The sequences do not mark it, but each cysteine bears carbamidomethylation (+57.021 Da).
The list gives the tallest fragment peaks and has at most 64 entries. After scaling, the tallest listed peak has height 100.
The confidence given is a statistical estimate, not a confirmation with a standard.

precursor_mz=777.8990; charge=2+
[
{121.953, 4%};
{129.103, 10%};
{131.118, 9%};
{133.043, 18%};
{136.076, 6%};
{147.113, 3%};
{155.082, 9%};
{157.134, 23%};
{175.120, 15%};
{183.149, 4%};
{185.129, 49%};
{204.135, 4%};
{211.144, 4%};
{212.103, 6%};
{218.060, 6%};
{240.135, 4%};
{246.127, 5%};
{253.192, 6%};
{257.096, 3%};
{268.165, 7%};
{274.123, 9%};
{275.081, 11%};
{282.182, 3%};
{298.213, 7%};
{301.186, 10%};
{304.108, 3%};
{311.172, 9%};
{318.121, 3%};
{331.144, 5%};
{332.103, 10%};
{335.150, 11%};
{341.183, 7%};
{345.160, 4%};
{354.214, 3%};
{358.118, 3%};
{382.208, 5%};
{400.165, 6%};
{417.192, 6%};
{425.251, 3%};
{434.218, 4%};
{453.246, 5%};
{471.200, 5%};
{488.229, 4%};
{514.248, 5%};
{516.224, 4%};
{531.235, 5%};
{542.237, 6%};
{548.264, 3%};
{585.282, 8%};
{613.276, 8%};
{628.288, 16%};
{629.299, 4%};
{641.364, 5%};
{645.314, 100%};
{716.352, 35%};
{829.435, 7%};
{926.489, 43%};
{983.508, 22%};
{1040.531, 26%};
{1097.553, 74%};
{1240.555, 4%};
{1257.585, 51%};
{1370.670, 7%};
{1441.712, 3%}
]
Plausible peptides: {"IAICGGGPLAPNVCR": "secure"}
PTMs: only the fixed ones
Mass error: +1.8 ppm
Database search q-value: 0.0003
Taxon: Treponema denticola
Neutral mass: 1553.783 Da
Order not shown by the fragments: none
Peaks accounted for: 175.120 (y1); 335.150 (y2); 434.218 (y3); 548.264 (y4); 645.314 (y5); 716.352 (y6); 829.435 (y7); 926.489 (y8); 983.508 (y9); 1040.531 (y10); 1097.553 (y11); 1257.585 (y12); 1370.670 (y13); 1441.712 (y14); 185.129 (b2); 298.213 (b3); 318.121 (y2-NH3); 417.192 (y3-NH3); 531.235 (y4-NH3); 628.288 (y5-NH3); 1240.555 (y12-NH3); 157.134 (a2); 155.082 (internal GP); 183.149 (internal PL-CO); 211.144 (internal PL); 212.103 (internal PN); 218.060 (internal CG); 246.127 (internal IC-CO); 268.165 (internal GPL); 274.123 (internal IC); 275.081 (internal CGG); 282.182 (internal PLA); 311.172 (internal PNV); 331.144 (internal ICG); 332.103 (internal CGGG); 345.160 (internal AIC); 382.208 (internal APNV); 471.200 (internal PNVC); 133.043 (imm C(cam))

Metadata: The sample is from Treponema denticola ATCC 35405. Recorded for this sample: strain: ATCC 35405. Digestion protease: trypsin. Note that the data were acquired on Q Exactive with HCD fragmentation.